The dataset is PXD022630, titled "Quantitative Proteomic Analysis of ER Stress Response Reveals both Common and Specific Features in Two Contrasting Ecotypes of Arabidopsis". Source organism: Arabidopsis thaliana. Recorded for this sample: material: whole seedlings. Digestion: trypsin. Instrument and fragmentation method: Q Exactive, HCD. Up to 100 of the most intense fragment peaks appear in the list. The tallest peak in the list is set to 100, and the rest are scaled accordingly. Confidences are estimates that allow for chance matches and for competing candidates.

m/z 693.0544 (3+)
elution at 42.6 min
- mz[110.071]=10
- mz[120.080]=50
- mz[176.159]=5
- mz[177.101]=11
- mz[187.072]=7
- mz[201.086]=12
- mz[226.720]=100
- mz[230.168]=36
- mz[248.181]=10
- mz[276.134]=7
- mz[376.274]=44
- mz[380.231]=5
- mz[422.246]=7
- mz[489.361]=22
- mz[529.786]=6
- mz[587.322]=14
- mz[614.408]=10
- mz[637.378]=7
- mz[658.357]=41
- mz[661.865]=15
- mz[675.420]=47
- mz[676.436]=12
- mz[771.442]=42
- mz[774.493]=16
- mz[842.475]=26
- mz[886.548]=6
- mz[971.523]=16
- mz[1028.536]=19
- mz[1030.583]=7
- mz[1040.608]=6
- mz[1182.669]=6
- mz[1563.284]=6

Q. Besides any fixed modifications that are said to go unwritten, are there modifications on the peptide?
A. Yes. On the peptide: a TMT 6/10/11-plex tag on the N-terminus and a TMT 6/10/11-plex tag on K15.

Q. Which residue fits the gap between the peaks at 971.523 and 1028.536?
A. Gap: 57.013 | Match: glycine (G) | Residue mass: 57.021

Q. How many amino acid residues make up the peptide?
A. Peptide length = 15 residues.

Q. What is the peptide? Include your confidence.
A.
1. (tmt)-EIDALAEGFQVGELK(tmt) [99%]

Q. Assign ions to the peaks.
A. 120.080 is imm. F; 675.420 is y4; 376.274 is y1; 771.442 is b5; 658.357 is b4; 230.168 is cleaved tag; 842.475 is b6; 489.361 is y2; 1028.536 is b8; 971.523 is b7; 774.493 is y5; 587.322 is b3; 201.086 is int(AE); 276.134 is int(FQ); 187.072 is int(DA)

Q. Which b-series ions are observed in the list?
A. b3, b4, b5, b6, b7 and b8.

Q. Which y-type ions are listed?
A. y1, y2, y4 and y5.